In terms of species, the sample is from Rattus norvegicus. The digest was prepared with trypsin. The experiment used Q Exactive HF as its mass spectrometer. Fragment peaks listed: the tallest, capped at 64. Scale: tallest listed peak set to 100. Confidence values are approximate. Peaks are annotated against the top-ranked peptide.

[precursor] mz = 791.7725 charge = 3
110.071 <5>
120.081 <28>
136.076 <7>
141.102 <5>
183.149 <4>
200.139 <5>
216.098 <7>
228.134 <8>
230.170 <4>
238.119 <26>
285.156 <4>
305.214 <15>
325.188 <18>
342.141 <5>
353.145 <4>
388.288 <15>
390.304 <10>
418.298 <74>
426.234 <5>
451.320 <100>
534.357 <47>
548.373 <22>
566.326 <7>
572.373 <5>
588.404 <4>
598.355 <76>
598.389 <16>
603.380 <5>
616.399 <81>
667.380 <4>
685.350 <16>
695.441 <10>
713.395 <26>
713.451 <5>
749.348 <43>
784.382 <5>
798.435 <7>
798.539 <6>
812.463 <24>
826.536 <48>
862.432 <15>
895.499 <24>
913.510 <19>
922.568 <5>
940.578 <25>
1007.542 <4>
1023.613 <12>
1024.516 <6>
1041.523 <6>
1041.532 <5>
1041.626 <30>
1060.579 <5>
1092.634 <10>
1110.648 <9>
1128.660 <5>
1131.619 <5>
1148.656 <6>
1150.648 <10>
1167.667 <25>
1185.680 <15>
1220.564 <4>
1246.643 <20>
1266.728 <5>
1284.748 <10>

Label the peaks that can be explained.
451.320 → y1
598.355 → y2
749.348 → y3
862.432 → y4
418.298 → b1
616.399 → b3
713.451 → b4
826.536 → b5
940.578 → b6
1041.626 → b7
1128.660 → b8
1185.680 → b9
1284.748 → b10
534.357 → y2-CH4SO
685.350 → y3-CH4SO
798.435 → y4-CH4SO
598.389 → b3-H2O
695.441 → b4-H2O
922.568 → b6-H2O
1023.613 → b7-H2O
1110.648 → b8-H2O
1167.667 → b9-H2O
1266.728 → b10-H2O
390.304 → a1
588.404 → a3
798.539 → a5
200.139 → LN-CO internal
216.098 → NT internal
228.134 → LN internal
285.156 → GVQ internal
325.188 → PLN internal
426.234 → TPLN internal
305.214 → tag ion

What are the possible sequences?
1. (tmtpro)-IPTPLNTSGVQVIC(triox)M(ox)K(tmtpro) (90%)